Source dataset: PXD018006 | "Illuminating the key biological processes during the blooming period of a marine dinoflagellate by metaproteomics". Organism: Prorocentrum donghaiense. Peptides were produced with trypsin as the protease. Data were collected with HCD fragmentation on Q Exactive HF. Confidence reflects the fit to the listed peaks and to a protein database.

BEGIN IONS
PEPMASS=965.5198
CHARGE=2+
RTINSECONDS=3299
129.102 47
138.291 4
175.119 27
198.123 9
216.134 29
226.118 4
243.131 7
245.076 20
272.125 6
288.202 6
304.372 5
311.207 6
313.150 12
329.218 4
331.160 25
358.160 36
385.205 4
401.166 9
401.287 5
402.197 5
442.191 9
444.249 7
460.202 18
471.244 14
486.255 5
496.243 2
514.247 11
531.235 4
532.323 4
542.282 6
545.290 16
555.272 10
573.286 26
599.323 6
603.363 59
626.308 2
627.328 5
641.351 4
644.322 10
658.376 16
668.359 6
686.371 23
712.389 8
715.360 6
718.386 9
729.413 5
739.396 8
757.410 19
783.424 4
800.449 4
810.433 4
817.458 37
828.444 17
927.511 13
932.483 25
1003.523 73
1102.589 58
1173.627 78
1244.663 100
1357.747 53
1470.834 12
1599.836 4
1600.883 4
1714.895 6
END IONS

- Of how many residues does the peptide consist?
  18 residues in total.

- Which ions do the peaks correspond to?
  175.12 is y1 +R | 288.20 is y2 +I | 401.29 is y3 +I | 532.32 is y4 +M | 603.36 is y5 +A | 718.39 is y6 +D | 817.46 is y7 +V | 932.48 is y8 +D | 1003.52 is y9 +A | 1102.59 is y10 +V | 1173.63 is y11 +A | 1244.66 is y12 +A | 1357.75 is y13 +L | 1470.83 is y14 +L | 1714.90 is y16 +DE | 216.13 is b2 +SK | 331.16 is b3 +D | 460.20 is b4 +E | 573.29 is b5 +L | 686.37 is b6 +L | 757.41 is b7 +A | 828.44 is b8 +A | 927.51 is b9 +V | 198.12 is b2-18 | 313.15 is b3-18 | 442.19 is b4-18 | 555.27 is b5-18 | 668.36 is b6-18 | 739.40 is b7-18 | 810.43 is b8-18 | 545.29 is a5 | 658.38 is a6 | 729.41 is a7 | 800.45 is a8 | 243.13 is int(EL) | 245.08 is int(DE) | 358.16 is int(DEL) | 385.21 is int(VADV) | 401.17 is int(ADVD) | 471.24 is int(DELL) | 486.26 is int(KDEL)

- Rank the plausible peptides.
  SKDELLAAVADVDAMIIR
Certainty: 99%

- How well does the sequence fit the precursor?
  The calculated m/z is 965.5193, so the error is +0.5 ppm.

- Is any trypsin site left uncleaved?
  The chain stayed uncut after K2, which makes 1.

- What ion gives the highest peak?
  At m/z 1244.663: y12, corresponding to the last 12 residues (AAVADVDAMIIR), charge 1+.

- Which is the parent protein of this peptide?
  Phosphoglycerate dehydrogenase (PCOR1329_LOCUS42855, A0ABN9TVY6, Prorocentrum cordatum), residues 46 to 63 (other genes whose proteins hold it: 1).